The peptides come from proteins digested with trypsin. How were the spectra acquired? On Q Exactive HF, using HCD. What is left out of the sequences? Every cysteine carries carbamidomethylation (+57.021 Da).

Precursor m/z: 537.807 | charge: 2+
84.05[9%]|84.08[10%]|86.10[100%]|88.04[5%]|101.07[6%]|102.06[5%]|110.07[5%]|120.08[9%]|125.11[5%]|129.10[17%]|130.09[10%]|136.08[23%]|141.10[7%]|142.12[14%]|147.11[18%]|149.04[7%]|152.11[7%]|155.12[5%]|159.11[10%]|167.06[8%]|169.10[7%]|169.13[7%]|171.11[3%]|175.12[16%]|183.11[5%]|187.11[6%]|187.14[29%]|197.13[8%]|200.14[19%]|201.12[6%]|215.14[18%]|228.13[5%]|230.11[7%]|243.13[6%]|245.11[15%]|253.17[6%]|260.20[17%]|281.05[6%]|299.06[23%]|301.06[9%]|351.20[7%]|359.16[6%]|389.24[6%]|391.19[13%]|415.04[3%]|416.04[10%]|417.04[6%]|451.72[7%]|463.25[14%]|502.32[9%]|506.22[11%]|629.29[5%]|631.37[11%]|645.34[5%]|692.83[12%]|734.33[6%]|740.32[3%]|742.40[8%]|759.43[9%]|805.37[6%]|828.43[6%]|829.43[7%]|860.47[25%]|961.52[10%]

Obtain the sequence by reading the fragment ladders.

Since the precursor at m/z 537.807 has charge 2+, its neutral mass is 1073.599 Da.

Stepping through the y ions from the C-terminus, beginning from water plus a proton (19.018):
y1 147.11: +128.09 = K
y2 260.20: +113.09 = L/I
y3 389.24: +129.04 = E
y4 502.32: +113.08 = L/I
y5 631.37: +129.05 = E
y6 759.43: +128.06 = Q
y7 860.47: +101.04 = T
y8 961.52: +101.05 = T
Between the last y ion and the whole peptide (MH+): 113.09 = L/I

The matched sequence, LTTQELELK, has a theoretical mass of 1073.597 Da. Telling L from I takes more than these masses.

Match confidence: confident
Assignments:
ion	m/z
y1+	147.11
y2+	260.20
y3+	389.24
y4+	502.32
y5+	631.37
y6+	759.43
y7+	860.47
y8+	961.52
b2+	215.14
y1-H2O+	129.10
y1-NH3+	130.09
y6-NH3+	742.40
b2-H2O+	197.13
a2+	187.14
int(TQE)	359.16
imm. E-H2O	84.05
imm. K-NH3	84.08
imm. L/I	86.10
imm. Q	101.07
imm. E	102.06